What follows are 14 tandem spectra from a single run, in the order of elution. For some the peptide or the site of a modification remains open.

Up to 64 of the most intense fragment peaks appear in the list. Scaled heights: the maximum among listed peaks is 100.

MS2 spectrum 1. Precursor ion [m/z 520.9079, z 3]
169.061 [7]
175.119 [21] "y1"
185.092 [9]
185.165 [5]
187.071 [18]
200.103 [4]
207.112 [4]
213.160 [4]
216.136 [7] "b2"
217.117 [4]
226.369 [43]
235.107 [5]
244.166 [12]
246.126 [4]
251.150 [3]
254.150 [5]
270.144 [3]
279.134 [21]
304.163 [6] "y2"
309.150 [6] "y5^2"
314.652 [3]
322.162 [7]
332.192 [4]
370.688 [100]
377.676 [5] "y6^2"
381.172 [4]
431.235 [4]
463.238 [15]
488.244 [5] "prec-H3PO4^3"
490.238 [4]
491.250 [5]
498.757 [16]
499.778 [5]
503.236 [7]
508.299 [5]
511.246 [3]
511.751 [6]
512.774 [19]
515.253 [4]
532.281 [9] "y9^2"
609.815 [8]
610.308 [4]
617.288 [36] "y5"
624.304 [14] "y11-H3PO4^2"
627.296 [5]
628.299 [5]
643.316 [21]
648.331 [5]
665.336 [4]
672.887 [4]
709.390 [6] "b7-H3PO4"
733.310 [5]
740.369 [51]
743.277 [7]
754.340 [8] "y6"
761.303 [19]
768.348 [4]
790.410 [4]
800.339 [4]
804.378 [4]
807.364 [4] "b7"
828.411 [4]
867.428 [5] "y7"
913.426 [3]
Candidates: {"SKS[+79.9663]DPVLHPSEER": "95%"}

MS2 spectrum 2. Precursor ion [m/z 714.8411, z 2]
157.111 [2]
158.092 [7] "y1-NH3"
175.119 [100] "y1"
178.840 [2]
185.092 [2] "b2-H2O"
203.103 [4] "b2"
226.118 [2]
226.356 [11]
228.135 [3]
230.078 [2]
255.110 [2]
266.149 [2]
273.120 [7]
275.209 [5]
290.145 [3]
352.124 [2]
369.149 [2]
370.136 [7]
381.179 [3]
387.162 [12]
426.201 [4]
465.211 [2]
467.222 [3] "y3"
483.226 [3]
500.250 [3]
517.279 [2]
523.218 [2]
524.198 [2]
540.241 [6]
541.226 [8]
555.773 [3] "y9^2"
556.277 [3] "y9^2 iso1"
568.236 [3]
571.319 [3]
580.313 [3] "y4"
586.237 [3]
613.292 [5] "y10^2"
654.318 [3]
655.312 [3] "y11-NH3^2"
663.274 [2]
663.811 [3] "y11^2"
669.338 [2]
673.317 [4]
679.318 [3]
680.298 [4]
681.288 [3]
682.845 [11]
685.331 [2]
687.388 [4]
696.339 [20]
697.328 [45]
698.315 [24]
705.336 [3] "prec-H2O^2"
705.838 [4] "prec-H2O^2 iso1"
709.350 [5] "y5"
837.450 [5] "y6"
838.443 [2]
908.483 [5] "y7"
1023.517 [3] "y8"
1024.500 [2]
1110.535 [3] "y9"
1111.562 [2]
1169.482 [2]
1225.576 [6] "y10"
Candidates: {"TTDSDAKEIYER picked at isotope +1": "99%"}

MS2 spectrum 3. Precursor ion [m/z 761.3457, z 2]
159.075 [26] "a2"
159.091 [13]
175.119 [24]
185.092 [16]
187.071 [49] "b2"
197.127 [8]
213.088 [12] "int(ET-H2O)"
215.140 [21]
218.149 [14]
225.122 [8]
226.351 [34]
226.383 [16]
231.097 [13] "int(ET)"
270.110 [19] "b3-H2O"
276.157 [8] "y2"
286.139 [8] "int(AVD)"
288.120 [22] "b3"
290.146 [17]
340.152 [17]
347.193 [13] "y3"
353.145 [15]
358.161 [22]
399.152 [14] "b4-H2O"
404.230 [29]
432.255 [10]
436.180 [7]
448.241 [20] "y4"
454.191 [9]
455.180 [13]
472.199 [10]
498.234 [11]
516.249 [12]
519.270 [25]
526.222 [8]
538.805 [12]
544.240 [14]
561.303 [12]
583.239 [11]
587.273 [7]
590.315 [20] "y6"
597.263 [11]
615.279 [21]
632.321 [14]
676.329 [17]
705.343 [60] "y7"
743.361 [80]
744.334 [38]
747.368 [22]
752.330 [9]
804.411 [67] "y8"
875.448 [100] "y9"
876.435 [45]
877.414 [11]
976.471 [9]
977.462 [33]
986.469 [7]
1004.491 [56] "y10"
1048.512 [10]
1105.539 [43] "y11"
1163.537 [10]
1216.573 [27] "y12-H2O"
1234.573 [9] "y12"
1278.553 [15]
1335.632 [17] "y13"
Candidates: {"GETT[+27.9949]TEAVDAATAEK": "90%"}

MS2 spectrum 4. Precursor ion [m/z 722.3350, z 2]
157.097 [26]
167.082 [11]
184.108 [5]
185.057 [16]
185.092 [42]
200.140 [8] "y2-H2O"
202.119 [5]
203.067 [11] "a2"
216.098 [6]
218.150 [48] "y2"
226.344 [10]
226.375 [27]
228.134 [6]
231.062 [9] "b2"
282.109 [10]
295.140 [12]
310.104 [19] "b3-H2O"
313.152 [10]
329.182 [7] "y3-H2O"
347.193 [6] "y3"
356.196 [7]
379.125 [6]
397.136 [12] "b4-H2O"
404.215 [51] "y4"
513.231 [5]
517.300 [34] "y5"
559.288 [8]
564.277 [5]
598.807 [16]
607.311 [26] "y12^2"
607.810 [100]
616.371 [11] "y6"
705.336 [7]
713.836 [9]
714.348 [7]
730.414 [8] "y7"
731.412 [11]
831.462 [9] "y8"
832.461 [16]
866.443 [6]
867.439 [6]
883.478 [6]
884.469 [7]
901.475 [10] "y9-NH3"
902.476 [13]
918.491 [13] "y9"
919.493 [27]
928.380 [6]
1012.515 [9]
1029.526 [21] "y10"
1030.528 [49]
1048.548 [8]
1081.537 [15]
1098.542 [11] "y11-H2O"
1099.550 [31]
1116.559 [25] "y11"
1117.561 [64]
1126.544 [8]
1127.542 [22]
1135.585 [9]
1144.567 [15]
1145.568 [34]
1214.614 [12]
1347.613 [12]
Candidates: {"DDPSQ[-17.0265]STNVLGEAK": "75%"}

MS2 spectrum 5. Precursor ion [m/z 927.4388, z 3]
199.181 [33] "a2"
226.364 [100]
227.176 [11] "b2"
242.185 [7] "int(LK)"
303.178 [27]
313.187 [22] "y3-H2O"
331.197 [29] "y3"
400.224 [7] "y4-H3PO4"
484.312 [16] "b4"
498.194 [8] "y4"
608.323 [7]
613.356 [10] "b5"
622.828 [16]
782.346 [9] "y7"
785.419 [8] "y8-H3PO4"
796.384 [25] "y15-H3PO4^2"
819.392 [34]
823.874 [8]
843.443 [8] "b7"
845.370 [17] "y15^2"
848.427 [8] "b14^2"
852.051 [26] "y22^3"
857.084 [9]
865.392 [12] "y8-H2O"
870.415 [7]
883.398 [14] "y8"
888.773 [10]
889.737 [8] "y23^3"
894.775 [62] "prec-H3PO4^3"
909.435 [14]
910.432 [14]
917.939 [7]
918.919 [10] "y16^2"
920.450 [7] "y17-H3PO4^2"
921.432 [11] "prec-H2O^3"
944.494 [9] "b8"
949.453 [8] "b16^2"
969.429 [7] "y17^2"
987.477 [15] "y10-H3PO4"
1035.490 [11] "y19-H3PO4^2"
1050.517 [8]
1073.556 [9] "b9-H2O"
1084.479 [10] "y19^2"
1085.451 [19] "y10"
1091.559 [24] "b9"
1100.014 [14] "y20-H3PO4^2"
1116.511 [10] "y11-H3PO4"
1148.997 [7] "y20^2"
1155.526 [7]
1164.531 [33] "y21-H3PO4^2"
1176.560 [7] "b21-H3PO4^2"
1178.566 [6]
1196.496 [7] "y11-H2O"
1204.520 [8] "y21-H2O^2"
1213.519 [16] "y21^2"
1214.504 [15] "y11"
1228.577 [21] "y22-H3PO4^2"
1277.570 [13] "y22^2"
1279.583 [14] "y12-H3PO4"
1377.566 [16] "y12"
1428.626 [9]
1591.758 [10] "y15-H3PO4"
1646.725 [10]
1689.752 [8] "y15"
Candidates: {"LLKEETETFPSKYESDTGNLS[+79.9663]PSK": "95%"}

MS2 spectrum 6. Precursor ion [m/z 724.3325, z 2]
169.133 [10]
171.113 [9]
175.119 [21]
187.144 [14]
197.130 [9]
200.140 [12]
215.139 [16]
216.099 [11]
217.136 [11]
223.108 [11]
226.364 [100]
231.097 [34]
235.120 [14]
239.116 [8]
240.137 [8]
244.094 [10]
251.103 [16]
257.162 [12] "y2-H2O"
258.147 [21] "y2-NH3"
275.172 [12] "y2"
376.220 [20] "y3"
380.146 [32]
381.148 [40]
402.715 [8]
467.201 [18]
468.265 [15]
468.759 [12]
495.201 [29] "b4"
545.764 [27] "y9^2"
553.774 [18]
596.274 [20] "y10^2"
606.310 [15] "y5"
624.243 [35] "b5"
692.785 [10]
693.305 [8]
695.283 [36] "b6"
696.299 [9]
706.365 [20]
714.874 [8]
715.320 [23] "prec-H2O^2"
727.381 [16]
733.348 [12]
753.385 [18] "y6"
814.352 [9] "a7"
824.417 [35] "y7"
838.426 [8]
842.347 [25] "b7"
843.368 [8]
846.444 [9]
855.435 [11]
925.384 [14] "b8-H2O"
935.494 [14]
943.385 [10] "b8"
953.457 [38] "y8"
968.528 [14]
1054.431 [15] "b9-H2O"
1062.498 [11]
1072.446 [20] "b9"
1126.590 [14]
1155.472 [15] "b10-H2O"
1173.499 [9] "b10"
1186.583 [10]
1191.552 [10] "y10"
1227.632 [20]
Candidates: {"C[+39.9949]LTHEAFTETQK": "75%"}

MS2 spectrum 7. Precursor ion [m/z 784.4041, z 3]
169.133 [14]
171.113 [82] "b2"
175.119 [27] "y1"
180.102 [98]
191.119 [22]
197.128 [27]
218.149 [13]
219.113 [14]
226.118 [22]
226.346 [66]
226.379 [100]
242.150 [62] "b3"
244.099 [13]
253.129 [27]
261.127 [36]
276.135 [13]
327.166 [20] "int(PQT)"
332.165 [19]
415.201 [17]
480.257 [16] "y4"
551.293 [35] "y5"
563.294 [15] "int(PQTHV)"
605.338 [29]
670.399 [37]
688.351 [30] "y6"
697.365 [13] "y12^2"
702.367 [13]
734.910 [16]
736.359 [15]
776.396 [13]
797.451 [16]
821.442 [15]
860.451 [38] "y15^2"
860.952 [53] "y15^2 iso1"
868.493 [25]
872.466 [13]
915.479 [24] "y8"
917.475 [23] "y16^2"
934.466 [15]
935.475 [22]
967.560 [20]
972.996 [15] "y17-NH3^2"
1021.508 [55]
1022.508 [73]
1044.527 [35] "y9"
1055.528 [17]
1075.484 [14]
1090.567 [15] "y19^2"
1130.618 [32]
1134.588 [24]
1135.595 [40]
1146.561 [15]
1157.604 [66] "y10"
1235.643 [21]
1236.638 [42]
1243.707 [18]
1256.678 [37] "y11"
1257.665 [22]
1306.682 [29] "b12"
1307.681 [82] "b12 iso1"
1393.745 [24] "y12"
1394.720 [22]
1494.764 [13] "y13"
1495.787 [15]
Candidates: {"AVAFQNPQTHVIENLHAAAYR picked at isotope +1": "45%", "AVAFQ[+0.9840]NPQTHVIENLHAAAYR": "35%", "AVAFQN[+0.9840]PQTHVIENLHAAAYR": "10%"}

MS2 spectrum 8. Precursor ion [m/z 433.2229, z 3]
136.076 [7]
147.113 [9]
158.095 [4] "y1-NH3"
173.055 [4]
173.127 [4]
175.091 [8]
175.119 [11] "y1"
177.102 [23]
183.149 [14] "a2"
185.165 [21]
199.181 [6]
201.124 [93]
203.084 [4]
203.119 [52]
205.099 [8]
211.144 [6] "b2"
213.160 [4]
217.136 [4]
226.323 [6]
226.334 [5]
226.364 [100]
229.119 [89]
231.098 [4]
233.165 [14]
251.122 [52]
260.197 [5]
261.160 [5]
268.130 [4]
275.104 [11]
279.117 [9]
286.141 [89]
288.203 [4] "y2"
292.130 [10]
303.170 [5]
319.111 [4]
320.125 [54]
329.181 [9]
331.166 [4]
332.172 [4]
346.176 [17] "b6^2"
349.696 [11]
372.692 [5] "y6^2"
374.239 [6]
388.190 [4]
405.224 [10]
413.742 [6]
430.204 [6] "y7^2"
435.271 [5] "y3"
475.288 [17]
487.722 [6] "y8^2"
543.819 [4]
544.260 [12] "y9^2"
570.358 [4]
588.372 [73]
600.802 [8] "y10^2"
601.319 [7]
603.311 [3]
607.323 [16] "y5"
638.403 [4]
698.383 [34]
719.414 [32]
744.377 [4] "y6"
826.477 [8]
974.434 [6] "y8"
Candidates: {"PLLDDHGDFIR": "90%"}

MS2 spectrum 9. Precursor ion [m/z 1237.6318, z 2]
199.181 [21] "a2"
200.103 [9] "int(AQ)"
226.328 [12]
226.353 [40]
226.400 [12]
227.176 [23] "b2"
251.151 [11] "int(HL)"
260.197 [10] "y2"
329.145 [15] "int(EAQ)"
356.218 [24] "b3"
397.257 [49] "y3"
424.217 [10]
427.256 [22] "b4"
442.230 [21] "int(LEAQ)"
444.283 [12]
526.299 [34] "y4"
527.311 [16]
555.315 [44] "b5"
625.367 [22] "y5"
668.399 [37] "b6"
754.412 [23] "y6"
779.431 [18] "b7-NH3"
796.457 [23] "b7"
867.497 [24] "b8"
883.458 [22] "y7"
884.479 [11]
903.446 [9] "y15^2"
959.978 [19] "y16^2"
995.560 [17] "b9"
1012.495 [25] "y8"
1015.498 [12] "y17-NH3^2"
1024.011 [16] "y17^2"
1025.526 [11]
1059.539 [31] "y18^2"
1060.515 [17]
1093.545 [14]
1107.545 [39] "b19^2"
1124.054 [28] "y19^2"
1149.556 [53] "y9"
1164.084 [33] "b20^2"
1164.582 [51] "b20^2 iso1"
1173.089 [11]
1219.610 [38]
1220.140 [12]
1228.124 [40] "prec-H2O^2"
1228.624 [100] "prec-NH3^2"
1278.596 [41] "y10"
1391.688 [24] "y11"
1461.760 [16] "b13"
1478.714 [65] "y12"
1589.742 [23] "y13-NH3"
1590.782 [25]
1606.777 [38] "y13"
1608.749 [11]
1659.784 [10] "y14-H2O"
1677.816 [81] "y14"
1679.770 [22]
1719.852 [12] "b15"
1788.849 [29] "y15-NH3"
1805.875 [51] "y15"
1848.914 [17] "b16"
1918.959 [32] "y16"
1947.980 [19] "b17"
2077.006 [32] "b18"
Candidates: {"LLEAQLQAQSLEHEEEVEHLK picked at isotope +1": "99%"}

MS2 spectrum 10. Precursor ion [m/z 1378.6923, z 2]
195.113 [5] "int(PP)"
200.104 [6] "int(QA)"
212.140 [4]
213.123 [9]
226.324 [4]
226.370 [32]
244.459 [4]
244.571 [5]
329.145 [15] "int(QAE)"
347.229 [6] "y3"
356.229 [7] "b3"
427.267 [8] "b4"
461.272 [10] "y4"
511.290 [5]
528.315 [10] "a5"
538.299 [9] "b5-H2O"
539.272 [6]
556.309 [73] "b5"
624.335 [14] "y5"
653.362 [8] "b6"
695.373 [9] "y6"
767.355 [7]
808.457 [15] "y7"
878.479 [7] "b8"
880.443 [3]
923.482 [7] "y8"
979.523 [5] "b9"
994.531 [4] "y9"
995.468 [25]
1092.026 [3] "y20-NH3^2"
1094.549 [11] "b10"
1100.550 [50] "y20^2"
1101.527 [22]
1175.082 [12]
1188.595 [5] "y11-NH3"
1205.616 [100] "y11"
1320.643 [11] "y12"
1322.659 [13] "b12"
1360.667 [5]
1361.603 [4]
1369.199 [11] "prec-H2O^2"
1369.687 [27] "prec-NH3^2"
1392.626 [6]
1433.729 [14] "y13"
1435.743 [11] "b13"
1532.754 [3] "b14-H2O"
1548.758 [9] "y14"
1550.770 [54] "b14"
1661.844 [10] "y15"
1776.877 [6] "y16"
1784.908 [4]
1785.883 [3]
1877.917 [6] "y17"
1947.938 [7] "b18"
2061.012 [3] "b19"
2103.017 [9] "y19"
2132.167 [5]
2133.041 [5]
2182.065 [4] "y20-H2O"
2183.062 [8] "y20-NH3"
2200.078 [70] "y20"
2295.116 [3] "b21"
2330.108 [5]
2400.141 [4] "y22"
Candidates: {"KVQAEPPQTDIDLDPNADLAYNSLK picked at isotope +1": "99%"}

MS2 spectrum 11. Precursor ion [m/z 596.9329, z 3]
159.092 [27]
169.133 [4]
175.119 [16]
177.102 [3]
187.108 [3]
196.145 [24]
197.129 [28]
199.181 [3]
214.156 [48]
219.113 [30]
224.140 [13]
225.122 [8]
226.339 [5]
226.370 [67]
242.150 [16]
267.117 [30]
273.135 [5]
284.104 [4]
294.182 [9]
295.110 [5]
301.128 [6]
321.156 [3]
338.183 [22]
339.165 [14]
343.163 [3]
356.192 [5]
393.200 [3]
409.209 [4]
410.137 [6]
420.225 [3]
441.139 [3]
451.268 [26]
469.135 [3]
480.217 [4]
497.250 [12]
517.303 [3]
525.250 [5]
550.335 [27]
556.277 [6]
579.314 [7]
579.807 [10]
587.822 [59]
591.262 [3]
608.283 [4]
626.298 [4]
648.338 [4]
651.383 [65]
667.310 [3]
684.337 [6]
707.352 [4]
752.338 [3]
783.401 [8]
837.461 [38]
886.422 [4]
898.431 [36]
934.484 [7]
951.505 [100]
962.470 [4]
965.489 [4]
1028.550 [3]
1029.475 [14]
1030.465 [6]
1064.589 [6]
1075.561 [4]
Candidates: no reliable match

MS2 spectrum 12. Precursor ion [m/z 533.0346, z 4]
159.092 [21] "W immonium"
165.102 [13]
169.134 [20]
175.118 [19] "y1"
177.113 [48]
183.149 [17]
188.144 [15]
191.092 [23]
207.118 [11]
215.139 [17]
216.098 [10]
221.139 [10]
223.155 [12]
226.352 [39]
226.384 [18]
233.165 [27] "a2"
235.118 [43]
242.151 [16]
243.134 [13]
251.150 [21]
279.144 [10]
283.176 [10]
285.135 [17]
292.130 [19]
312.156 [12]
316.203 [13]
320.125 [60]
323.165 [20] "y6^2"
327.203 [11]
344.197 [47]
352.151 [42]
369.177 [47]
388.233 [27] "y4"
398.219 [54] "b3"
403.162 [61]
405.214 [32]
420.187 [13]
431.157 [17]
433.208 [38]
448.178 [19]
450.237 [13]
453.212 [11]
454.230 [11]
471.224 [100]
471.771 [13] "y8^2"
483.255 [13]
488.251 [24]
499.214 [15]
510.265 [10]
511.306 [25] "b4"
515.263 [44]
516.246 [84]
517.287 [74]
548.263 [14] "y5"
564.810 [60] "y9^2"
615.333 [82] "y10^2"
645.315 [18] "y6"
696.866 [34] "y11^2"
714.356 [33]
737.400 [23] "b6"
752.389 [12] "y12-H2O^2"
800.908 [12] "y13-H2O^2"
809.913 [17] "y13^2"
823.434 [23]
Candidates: {"LFHLPEYTWR[+28.0313]LPC[+57.0215]GGVR": "85%"}

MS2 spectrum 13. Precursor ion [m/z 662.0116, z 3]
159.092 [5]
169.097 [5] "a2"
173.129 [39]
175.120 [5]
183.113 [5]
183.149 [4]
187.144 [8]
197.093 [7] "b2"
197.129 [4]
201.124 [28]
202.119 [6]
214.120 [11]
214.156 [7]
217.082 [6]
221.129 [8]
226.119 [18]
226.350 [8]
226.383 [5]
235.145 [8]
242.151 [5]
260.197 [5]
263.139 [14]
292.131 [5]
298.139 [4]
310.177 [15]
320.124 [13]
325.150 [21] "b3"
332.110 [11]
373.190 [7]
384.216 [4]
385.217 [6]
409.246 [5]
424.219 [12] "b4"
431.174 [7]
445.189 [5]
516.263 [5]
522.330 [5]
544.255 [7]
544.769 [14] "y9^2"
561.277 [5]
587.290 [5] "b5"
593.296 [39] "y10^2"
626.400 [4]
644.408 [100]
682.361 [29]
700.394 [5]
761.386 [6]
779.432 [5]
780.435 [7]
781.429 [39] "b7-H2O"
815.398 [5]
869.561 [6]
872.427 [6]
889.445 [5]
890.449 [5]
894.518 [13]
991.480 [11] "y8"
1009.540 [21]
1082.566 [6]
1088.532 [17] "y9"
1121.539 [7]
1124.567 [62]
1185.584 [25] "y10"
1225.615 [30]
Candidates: {"[+27.9949]-APQVYVLPPPEEEMTKK": "40%"}

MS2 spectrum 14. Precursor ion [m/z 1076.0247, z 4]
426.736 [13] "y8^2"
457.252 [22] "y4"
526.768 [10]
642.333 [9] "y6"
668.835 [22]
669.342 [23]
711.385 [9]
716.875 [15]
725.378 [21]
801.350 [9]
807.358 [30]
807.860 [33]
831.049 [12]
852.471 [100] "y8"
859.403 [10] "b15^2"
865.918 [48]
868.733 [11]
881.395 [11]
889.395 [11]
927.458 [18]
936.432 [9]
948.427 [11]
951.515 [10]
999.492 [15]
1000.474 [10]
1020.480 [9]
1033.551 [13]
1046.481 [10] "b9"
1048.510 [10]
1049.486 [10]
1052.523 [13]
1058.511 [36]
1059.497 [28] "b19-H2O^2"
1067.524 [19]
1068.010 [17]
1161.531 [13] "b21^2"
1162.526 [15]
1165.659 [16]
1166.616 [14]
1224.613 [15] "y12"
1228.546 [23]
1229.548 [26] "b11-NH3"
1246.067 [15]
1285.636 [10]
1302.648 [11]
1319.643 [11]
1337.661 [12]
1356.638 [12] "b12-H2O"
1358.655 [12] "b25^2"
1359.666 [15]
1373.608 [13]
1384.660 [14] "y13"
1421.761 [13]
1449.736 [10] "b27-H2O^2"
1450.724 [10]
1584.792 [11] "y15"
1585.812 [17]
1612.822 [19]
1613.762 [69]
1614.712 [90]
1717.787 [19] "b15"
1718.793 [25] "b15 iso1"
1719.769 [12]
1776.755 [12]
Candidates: {"HWNEGHATILSQDLDPHSPGEPALLSLC[+57.0215]DSAVPLNAPANR picked at isotope +1": "60%"}

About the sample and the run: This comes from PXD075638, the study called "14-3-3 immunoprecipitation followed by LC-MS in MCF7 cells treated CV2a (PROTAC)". The sample is from Homo sapiens. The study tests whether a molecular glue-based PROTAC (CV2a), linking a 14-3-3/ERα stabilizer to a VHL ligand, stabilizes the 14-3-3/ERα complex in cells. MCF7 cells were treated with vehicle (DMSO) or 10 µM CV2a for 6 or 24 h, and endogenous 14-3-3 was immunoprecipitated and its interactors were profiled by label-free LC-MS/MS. Pan-14-3-3 antibody immunoprecipitation from 1 mg lysate on protein A/G magnetic beads, on-bead trypsin digestion, C18 desalting; nanoLC C18 50 cm, 68 min gradient, Orbitrap Exploris 480, DDA HCD positive mode. Cleavage enzyme: trypsin. Acquired on Orbitrap Exploris 480 with HCD.